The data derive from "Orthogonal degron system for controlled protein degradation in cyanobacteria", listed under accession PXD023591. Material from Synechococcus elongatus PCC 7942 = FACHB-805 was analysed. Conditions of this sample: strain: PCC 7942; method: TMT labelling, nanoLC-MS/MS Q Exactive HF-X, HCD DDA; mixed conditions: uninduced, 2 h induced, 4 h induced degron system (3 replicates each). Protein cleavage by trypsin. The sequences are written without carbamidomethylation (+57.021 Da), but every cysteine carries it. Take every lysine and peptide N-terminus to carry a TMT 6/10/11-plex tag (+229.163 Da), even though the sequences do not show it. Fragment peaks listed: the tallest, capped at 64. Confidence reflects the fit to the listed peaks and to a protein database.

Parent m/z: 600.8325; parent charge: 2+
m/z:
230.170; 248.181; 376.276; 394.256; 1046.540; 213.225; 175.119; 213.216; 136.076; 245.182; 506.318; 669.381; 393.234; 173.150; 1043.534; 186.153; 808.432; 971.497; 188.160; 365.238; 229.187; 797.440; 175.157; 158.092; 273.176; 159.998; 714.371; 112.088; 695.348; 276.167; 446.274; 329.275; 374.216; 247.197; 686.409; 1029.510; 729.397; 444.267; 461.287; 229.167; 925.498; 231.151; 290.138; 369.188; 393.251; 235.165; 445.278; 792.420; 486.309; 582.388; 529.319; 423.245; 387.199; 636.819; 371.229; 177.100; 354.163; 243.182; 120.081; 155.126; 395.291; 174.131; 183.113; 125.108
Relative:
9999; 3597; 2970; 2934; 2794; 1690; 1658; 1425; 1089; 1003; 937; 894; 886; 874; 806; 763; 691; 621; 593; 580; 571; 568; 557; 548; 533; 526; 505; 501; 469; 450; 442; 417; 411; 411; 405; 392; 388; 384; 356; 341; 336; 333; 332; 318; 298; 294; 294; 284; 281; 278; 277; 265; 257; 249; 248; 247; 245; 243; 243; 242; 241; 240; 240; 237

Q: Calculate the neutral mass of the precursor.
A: The expression (m/z − 1.00728) × 2 evaluates to 1199.650 Da.

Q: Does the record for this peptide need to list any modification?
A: Nope.

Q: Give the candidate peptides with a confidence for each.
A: YIYQQTR [almost certain, 99%]

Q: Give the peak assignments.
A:
whole tag	230.170
y1	175.119
immonium Y	136.076
b2	506.318
b3	669.381
b1	393.234
y6	808.432
a1	365.238
b4	797.440
y1-NH3	158.092
immonium R-NH3	112.088
y5	695.348
y2	276.167
b5	925.498
y3-NH3	387.199

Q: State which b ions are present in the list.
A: b1, b2, b3, b4 and b5.

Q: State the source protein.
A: Alpha-1,4 glucan phosphorylase (Synpcc7942_0244, Q31RP3), residues 554 to 560; it is shared, with other genes numbering 1.

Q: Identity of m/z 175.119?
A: Assignment for m/z 175.119: y1, i.e. the last residue (R), charge 1+.

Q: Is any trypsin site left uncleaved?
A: Missed cleavages: none.